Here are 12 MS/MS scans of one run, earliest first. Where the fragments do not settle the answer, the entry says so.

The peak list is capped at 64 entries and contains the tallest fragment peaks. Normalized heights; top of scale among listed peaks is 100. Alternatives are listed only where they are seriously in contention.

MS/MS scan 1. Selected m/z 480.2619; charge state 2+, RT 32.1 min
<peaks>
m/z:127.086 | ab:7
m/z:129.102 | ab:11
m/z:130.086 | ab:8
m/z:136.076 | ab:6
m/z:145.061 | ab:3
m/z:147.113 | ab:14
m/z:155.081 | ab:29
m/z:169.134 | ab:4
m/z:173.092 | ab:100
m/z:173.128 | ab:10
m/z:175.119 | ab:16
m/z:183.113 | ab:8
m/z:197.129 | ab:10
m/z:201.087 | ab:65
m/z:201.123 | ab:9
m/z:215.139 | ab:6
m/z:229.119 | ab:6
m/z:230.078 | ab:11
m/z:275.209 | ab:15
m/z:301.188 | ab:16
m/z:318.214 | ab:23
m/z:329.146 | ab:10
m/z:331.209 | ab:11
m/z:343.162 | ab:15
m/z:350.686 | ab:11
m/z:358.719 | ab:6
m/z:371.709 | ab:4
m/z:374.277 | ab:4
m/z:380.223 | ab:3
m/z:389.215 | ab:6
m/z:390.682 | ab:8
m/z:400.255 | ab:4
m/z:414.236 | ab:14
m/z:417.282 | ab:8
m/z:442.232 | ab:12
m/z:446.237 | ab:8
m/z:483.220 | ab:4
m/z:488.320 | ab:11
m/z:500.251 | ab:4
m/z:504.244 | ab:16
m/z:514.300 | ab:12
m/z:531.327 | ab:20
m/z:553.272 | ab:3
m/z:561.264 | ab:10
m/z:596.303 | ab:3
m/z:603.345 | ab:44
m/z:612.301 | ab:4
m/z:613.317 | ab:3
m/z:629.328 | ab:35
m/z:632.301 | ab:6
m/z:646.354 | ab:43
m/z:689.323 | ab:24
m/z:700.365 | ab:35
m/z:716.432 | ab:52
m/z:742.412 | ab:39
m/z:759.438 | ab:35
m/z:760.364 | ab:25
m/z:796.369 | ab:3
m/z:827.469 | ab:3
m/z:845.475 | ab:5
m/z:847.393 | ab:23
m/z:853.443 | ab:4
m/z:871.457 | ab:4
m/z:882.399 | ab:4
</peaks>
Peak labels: 147.113 [y1], 318.214 [y2], 417.282 [y3], 531.327 [y4], 646.354 [y5], 759.438 [y6], 380.223 [y6^2], 201.087 [b2], 129.102 [y1-H2O], 130.086 [y1-NH3], 301.188 [y2-NH3], 400.255 [y3-NH3], 514.300 [y4-NH3], 629.328 [y5-NH3], 742.412 [y6-NH3], 371.709 [y6-NH3^2], 871.457 [y7-NH3], 173.092 [a2], 201.123 [ID-CO internal], 229.119 [ID internal], 230.078 [DN internal], 329.146 [DNV internal], 343.162 [IDN internal], 442.232 [IDNV internal], 500.251 [DNVK[Carbamyl] internal]
Shortlist:
1. AEIDNVK[Carbamyl]K (highly likely)
Modifications: carbamylation on K7
Formula: C40H70N12O15
Monoisotopic mass: 958.5084 Da
Cleavages seen: 6 of 7
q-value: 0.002
Taxon: Homo sapiens
Order not shown by the fragments: A1-E2

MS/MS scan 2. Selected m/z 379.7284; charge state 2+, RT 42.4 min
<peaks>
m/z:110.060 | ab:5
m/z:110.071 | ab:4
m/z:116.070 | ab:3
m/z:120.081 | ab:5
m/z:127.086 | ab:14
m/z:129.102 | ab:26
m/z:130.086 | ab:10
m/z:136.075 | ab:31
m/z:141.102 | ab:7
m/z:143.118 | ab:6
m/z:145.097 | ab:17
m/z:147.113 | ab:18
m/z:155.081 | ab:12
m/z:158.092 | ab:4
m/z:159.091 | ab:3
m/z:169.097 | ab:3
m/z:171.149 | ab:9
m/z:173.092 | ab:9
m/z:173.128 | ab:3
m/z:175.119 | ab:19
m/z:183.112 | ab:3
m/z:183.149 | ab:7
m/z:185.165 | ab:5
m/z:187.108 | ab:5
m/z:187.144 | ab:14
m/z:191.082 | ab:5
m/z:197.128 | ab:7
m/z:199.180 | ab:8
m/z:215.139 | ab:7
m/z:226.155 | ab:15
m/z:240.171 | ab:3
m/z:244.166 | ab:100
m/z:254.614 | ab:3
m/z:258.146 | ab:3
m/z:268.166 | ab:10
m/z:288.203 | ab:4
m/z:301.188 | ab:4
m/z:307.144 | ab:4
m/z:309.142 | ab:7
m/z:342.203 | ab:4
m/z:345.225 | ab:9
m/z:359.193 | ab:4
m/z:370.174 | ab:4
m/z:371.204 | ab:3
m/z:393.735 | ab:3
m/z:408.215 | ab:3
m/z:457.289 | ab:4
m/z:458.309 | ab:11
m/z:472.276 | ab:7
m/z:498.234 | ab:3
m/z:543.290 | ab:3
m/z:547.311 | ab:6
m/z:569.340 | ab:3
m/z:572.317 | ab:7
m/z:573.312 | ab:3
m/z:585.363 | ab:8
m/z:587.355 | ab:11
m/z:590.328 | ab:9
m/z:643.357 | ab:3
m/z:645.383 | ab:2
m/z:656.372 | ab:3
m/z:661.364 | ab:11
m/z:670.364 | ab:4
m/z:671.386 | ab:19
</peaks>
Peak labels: 147.113 [y1], 244.166 [y2], 359.193 [y3], 472.276 [y4], 585.363 [y5], 173.092 [b2], 129.102 [y1-H2O], 130.086 [y1-NH3], 226.155 [y2-H2O], 155.081 [b2-H2O], 268.166 [b3-H2O], 145.097 [a2], 342.203 [LID internal]
Shortlist:
1. ATLIDPK selected as M+1 (almost certain)
Modifications: none
Formula: C34H60N8O11
Monoisotopic mass: 756.4382 Da
Cleavages seen: 5 of 6
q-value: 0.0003
Taxon: Mycobacterium tuberculosis
Order not shown by the fragments: A1-T2

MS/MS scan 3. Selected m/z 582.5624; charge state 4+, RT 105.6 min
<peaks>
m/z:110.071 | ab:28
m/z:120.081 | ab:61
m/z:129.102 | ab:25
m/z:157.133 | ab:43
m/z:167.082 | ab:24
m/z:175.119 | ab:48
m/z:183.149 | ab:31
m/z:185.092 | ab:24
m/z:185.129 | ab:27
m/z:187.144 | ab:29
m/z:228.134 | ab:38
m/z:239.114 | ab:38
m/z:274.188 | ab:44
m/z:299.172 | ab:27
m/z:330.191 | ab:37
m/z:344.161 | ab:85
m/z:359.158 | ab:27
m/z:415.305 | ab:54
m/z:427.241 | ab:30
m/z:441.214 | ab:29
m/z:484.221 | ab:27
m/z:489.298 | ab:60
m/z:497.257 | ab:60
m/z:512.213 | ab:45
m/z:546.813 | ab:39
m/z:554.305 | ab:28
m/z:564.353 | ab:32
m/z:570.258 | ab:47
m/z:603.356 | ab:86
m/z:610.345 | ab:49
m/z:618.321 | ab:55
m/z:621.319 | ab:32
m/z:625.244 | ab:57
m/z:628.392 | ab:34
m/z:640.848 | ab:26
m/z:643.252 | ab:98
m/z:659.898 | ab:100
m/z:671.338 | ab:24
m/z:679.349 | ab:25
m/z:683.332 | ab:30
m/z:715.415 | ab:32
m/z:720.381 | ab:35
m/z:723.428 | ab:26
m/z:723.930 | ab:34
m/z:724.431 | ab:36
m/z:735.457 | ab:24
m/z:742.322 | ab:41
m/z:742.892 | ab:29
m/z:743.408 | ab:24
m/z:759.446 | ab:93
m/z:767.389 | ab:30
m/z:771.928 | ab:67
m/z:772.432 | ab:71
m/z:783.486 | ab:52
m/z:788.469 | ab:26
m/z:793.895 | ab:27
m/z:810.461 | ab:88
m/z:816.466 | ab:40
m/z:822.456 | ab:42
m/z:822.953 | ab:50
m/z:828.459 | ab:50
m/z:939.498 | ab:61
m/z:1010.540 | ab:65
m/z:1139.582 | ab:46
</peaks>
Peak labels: 628.392 [y12^2], 743.408 [y14^2], 771.928 [y15^2], 822.456 [y16^2], 359.158 [b3], 570.258 [b5], 683.332 [b6], 129.102 [y1-H2O], 783.486 [y8-NH3], 772.432 [y15^2 13C], 822.953 [y16^2 13C]
Shortlist:
1. DKDPNLTGDDIREGLAAVISVK selected as M+1 (highly likely)
Modifications: none
Formula: C99H168N28O36
Monoisotopic mass: 2325.2176 Da
Cleavages seen: 6 of 21
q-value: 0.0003
Taxon: Mycobacterium tuberculosis
Order not shown by the fragments: D1-D3, P4-N5, I11-K22

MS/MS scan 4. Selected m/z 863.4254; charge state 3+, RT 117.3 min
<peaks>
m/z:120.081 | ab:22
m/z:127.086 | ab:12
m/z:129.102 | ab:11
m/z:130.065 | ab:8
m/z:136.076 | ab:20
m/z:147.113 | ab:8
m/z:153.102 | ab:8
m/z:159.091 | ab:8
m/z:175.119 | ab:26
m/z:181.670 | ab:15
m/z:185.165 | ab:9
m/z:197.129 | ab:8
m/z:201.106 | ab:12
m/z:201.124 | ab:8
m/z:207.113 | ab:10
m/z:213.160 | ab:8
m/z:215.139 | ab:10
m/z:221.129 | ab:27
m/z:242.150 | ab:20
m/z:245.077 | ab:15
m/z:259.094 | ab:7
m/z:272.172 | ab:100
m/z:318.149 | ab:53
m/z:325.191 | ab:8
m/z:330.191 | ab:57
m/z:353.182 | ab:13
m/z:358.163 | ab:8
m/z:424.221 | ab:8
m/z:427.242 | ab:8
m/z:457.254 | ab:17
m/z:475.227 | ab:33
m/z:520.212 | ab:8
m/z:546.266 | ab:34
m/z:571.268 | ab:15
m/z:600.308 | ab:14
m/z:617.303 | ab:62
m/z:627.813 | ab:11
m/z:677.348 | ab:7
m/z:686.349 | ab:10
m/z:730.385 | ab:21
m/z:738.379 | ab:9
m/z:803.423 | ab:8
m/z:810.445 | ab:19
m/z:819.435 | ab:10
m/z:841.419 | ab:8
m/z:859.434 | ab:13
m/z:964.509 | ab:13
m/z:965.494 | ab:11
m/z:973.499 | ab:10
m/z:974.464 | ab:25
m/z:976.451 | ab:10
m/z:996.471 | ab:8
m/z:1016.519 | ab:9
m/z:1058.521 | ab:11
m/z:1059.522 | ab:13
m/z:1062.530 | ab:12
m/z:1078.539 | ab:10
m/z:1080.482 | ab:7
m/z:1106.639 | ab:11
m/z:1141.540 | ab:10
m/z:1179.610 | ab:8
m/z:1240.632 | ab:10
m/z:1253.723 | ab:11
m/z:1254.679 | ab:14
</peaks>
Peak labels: 175.119 [y1], 272.172 [y2], 686.349 [y6], 242.150 [b3], 120.081 [immonium F], 159.091 [immonium W]
Shortlist:
1. GALIWEFN[Deamidated]QPWSVEEIEIGDPR selected as M+2 (less likely)
2. GALIWEFNQPWSVEEIEIGDPR selected as M+3 (less likely)
3. GALIWEFNQ[Deamidated]PWSVEEIEIGDPR selected as M+2 (less likely)
The 1 Da shift has two readings: isotope or deamidation.

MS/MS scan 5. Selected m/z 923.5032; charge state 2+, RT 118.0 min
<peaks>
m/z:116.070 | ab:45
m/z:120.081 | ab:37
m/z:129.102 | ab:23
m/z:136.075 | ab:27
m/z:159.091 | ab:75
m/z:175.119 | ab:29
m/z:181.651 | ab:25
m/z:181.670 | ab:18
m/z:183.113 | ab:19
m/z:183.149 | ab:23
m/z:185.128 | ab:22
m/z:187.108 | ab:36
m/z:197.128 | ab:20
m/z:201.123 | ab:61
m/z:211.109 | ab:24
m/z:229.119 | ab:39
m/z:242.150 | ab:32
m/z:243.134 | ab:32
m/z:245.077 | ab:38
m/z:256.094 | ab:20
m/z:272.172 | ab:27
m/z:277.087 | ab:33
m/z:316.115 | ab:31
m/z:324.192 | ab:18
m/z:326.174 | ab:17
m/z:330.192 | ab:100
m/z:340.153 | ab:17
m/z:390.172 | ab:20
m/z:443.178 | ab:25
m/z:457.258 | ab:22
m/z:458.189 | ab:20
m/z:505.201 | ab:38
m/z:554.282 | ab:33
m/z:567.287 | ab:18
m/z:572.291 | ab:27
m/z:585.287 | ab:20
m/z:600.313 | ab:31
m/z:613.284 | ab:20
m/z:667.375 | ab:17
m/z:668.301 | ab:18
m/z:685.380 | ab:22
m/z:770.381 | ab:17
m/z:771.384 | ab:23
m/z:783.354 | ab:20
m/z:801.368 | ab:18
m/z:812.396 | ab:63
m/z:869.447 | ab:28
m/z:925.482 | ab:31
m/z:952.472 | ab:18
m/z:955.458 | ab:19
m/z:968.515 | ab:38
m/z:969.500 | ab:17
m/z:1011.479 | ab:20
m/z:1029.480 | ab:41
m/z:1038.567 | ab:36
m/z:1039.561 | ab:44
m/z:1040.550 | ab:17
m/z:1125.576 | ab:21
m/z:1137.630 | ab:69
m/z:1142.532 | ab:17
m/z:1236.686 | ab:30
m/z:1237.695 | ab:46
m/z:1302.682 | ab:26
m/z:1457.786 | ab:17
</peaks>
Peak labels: 175.119 [y1], 600.313 [y4], 812.396 [y6], 925.482 [y7], 1038.567 [y8], 1137.630 [y9], 1236.686 [y10], 185.128 [b2], 242.150 [b3], 326.174 [LPD internal], 120.081 [immonium F], 136.075 [immonium Y], 1039.561 [y8 13C], 1237.695 [y10 13C]
Shortlist:
1. LAGFGYVVLLPDVYYR selected as M+1 (almost certain)
Modifications: none
Formula: C91H133N19O22
Monoisotopic mass: 1843.9873 Da
Cleavages seen: 9 of 15
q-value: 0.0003
Taxon: Mycobacterium tuberculosis
Order not shown by the fragments: L1-A2, F4-Y6, P11-D12, V13-Y15

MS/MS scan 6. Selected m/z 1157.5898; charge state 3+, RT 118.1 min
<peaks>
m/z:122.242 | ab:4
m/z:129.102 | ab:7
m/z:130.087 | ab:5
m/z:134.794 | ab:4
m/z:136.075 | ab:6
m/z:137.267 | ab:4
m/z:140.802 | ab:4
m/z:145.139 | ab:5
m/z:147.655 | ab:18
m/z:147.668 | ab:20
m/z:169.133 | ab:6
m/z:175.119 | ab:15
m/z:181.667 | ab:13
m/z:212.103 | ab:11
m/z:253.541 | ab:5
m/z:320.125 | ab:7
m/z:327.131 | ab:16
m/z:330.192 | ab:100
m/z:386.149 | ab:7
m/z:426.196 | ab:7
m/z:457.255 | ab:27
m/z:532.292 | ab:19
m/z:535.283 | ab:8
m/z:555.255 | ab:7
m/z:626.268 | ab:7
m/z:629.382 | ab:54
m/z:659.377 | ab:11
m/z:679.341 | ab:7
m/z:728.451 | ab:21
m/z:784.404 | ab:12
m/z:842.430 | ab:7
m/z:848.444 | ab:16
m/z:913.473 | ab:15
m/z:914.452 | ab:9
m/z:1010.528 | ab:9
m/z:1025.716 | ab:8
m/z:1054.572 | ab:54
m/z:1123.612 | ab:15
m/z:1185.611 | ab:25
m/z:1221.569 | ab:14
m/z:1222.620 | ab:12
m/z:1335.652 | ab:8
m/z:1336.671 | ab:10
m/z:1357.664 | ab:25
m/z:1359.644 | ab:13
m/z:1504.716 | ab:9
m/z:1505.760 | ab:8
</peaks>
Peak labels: 175.119 [y1], 629.382 [y5], 728.451 [y6], 1054.572 [y9], 1185.611 [y10], 1357.664 [y12], 679.341 [y12^2], 1504.716 [y13], 913.473 [b9], 1010.528 [b10], 1123.612 [b11], 212.103 [b3-H2O], 426.196 [b5-H2O], 320.125 [FGD internal], 327.131 [PND internal]
Shortlist:
1. ATGVDEIARPLGISDAEVVAFGDMPNDVPMLLR selected as M+2 (highly likely)
Modifications: none
Formula: C151H246N40O49S2
Monoisotopic mass: 3467.7429 Da
Cleavages seen: 10 of 32
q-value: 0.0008
Taxon: Mycobacterium tuberculosis
Order not shown by the fragments: A1-R9, G12-A20, G22-D23, P25-D27, P29-L32

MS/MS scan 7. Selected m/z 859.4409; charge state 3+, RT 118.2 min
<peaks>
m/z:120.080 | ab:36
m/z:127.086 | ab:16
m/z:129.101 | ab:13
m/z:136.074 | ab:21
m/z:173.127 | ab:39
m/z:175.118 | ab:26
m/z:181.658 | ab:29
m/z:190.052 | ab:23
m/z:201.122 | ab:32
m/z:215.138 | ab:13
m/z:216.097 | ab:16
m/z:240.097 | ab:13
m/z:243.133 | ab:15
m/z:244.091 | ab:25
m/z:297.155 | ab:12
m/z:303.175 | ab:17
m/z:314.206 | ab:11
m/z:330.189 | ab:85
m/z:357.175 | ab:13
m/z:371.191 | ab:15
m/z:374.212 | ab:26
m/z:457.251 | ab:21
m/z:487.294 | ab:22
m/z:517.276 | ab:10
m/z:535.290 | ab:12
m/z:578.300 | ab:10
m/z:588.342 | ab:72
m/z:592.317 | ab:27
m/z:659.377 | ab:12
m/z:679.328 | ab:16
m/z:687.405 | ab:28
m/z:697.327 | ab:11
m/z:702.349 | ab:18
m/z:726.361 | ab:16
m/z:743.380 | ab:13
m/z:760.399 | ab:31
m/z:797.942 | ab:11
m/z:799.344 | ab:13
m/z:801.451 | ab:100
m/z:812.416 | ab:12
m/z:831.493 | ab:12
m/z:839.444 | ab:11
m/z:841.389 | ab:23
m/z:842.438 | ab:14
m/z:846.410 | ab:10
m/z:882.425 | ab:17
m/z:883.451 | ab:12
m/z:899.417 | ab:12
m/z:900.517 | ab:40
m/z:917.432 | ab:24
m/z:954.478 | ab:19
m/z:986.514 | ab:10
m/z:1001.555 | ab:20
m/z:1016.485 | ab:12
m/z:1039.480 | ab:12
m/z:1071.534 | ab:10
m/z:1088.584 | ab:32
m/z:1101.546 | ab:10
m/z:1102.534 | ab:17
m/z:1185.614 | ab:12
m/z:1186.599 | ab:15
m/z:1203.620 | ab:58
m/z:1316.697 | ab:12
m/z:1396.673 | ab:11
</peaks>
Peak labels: 175.118 [y1], 303.175 [y3], 374.212 [y4], 487.294 [y5], 588.342 [y6], 687.405 [y7], 801.451 [y8], 900.517 [y9], 1001.555 [y10], 1088.584 [y11], 1203.620 [y12], 1316.697 [y13], 201.122 [b2], 314.206 [b3], 702.349 [b6], 917.432 [b9], 1185.614 [y12-H2O], 1186.599 [y12-NH3], 899.417 [b9-H2O], 173.127 [a2], 215.138 [TL internal], 216.097 [SGA internal], 243.133 [IE internal], 244.091 [DQ internal], 357.175 [DQL internal], 371.191 [IEQ internal]
Shortlist:
1. SIIEQMSGAVDQLDSTVNVTLAGAR selected as M+1 (almost certain)
Modifications: none
Formula: C107H183N31O40S
Monoisotopic mass: 2574.2959 Da
Cleavages seen: 16 of 24
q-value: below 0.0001
Taxon: Mycobacterium tuberculosis
Order not shown by the fragments: S1-I2, E4-M6, S7-A9, V10-Q12, G23-A24

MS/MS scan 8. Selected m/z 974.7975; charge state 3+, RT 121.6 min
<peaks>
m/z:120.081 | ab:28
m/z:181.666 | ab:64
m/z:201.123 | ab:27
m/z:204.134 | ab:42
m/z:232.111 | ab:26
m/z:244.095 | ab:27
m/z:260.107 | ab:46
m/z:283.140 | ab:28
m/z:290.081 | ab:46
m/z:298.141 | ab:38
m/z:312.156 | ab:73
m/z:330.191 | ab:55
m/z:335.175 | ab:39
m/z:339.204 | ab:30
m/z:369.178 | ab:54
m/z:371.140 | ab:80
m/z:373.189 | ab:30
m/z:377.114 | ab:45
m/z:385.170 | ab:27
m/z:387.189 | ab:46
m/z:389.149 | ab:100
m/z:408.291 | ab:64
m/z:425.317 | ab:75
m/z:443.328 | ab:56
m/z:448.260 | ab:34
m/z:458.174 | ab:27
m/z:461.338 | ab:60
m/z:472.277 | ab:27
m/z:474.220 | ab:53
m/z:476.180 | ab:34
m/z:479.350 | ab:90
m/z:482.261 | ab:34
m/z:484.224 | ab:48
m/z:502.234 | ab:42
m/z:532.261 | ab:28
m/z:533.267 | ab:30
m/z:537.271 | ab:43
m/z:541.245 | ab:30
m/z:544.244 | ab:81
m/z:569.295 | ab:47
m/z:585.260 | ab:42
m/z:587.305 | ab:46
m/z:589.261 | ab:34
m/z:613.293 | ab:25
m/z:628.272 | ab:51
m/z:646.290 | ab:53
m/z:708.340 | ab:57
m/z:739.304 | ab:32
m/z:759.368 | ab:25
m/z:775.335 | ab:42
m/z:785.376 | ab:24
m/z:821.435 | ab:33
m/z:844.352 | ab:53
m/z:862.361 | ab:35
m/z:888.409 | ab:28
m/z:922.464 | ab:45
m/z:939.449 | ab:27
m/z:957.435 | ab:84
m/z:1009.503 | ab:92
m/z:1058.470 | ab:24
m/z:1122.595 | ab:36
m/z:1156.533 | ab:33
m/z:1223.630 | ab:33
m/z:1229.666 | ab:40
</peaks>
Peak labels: 204.134 [y2], 335.175 [y3], 448.260 [y4], 708.340 [y6], 821.435 [y7], 922.464 [y8], 1009.503 [y9], 1122.595 [y10], 1223.630 [y11], 544.244 [b6], 1156.533 [b12]
Shortlist:
1. VDASGNPETGEVGINEETLSTLMELMGK selected as M+1 (highly likely)
Modifications: none
Formula: C121H201N31O48S2
Monoisotopic mass: 2920.3682 Da
Cleavages seen: 11 of 27
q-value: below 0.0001
Taxon: Mycobacterium tuberculosis
Order not shown by the fragments: V1-N6, P7-V12, G13-E17, M23-E24, G27-K28

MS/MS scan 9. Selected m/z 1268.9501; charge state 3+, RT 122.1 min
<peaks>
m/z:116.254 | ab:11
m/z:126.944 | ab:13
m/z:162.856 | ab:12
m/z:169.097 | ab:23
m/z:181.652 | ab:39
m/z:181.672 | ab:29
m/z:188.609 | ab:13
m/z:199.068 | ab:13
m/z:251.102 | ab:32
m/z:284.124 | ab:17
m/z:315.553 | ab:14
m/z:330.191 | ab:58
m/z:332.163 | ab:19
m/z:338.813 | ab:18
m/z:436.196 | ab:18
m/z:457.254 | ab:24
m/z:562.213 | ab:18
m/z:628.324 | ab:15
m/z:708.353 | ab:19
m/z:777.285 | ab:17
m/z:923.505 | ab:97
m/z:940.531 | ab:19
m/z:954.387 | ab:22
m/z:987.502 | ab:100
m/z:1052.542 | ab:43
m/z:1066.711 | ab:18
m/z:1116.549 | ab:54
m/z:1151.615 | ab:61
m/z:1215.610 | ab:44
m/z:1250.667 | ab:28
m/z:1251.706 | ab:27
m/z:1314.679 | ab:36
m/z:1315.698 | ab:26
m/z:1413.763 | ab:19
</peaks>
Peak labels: 436.196 [y4], 987.502 [y10], 1116.549 [y11], 1215.610 [y12], 1314.679 [y13], 562.213 [b5], 954.387 [b9], 923.505 [y10-CH4SO], 1052.542 [y11-CH4SO], 1151.615 [y12-CH4SO], 251.102 [a2], 284.124 [DPA internal]
Shortlist:
1. DYDPAYSAAFEAQLAQHAGELAAVVVEPVVQGAGGM[Oxidation]R selected as M+1 (about even)

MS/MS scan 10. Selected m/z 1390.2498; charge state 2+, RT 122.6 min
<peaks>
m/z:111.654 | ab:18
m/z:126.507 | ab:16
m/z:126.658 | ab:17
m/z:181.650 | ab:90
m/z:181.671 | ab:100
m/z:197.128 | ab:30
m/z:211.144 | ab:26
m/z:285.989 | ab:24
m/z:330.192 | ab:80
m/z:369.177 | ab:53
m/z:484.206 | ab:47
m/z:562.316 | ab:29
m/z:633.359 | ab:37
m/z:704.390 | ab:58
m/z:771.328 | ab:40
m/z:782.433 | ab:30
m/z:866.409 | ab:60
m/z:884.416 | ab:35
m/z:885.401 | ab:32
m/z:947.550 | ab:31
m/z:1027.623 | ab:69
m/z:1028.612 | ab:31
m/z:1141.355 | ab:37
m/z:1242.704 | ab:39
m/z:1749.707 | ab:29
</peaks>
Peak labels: 562.316 [y5], 633.359 [y6], 704.390 [y7], 1027.623 [y10], 1242.704 [y13], 211.144 [b2], 884.416 [b8], 866.409 [b8-H2O], 369.177 [PVGD internal], 484.206 [PVGDD internal]
Shortlist:
1. LPVGDDWTPVTLLEGGTPLIAATNLSK selected as M+1 (highly likely)
Modifications: none
Formula: C126H204N30O40
Monoisotopic mass: 2777.4851 Da
Cleavages seen: 7 of 26
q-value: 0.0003
Taxon: Mycobacterium tuberculosis
Order not shown by the fragments: L1-P2, V3-T8, P9-E14, G15-T17, P18-I20, T23-K27

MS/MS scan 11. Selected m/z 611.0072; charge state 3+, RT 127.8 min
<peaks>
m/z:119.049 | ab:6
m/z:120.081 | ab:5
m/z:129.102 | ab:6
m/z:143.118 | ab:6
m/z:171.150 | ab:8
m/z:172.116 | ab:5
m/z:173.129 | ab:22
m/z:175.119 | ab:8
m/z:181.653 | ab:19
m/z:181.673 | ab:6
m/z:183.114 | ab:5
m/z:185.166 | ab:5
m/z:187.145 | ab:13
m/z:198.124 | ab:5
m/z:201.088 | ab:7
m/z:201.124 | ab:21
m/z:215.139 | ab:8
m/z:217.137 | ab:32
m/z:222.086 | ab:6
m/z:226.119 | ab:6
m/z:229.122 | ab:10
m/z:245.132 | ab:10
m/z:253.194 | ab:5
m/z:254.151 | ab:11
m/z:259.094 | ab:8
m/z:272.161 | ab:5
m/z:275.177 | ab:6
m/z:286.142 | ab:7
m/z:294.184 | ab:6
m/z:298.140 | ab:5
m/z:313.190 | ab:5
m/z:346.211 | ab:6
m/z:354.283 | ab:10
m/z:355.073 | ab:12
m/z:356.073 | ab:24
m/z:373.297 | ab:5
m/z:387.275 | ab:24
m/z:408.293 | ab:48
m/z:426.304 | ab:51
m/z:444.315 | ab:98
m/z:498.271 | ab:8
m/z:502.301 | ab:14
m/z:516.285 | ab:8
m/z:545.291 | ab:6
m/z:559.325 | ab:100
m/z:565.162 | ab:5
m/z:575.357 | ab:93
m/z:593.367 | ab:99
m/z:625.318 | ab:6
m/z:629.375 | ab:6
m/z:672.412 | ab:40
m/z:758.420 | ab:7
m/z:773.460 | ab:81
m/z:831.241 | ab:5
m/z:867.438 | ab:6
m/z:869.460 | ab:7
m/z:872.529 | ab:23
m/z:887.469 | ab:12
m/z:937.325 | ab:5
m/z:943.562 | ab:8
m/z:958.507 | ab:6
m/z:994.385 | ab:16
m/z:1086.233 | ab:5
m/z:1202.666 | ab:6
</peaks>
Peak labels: 175.119 [y1], 387.275 [y3], 502.301 [y4], 559.325 [y5], 672.412 [y6], 773.460 [y7], 872.529 [y8], 943.562 [y9], 245.132 [b2], 516.285 [b5], 629.375 [b6], 758.420 [b7], 887.469 [b8], 958.507 [b9], 498.271 [b5-H2O], 869.460 [b8-H2O], 217.137 [a2], 254.151 [LAS-H2O internal], 272.161 [LAS internal], 286.142 [IGD internal]
Shortlist:
1. MLASLIEEAVTIGDLVR selected as M+1 (almost certain)
Modifications: none
Formula: C80H140N20O26S
Monoisotopic mass: 1828.9968 Da
Cleavages seen: 12 of 16
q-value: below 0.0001
Taxon: Mycobacterium tuberculosis
Order not shown by the fragments: M1-L2, A3-L5, L15-V16

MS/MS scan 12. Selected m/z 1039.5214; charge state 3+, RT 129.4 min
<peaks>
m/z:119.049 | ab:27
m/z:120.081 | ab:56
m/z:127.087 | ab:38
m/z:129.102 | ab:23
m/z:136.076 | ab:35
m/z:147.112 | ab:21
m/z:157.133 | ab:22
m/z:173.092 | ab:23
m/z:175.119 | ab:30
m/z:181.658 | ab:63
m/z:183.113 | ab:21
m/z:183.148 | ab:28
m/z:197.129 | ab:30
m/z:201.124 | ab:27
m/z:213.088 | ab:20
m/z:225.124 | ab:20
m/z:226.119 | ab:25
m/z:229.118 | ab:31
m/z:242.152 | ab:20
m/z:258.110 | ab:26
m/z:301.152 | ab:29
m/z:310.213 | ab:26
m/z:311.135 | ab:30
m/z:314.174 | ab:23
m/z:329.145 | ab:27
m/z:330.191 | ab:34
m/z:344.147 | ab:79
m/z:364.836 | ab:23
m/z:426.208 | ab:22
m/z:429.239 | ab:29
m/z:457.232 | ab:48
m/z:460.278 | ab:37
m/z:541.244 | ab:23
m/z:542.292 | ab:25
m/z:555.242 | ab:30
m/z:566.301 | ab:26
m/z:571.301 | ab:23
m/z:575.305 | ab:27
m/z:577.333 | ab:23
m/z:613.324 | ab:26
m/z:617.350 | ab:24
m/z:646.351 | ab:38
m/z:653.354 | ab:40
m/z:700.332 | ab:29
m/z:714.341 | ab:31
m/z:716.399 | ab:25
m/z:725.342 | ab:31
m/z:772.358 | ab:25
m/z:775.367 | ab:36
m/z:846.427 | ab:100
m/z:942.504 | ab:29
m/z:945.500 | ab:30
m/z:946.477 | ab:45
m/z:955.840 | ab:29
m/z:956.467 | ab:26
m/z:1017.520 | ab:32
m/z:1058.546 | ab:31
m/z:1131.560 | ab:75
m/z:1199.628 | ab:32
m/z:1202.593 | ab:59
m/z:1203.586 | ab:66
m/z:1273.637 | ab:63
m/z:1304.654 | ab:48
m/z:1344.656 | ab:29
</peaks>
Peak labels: 147.112 [y1], 460.278 [y4], 575.305 [y5], 646.351 [y6], 846.427 [y8], 945.500 [y9], 1131.560 [y11], 1202.593 [y12], 1273.637 [y13], 1344.656 [y14], 229.118 [b2], 344.147 [b3], 457.232 [b4], 653.354 [b6], 1058.546 [b9], 129.102 [y1-H2O], 201.124 [a2], 429.239 [a4], 242.152 [AVA internal], 258.110 [EAG internal], 310.213 [LPV internal], 314.174 [ELA internal], 329.145 [EAGA internal], 136.076 [immonium Y]
Shortlist:
1. LDDLPVLYELAAEEAGAAAADAVAEADAELK selected as M+2 (almost certain)
Modifications: none
Formula: C136H216N32O51
Monoisotopic mass: 3113.5292 Da
Cleavages seen: 15 of 30
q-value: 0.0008
Taxon: Mycobacterium tuberculosis
Order not shown by the fragments: L1-D2, P5-V6, L7-E9, L10-A17, D21-A22, A24-E25, A28-L30

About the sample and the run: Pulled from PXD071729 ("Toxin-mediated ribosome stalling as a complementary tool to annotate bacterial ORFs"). Source organism: Mycobacterium tuberculosis H37Rv. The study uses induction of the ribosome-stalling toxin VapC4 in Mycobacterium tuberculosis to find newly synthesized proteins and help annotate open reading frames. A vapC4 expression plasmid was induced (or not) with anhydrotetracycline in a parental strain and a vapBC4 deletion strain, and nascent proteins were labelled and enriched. The proteins underwent trypsin digestion. Instrument used: Orbitrap Eclipse.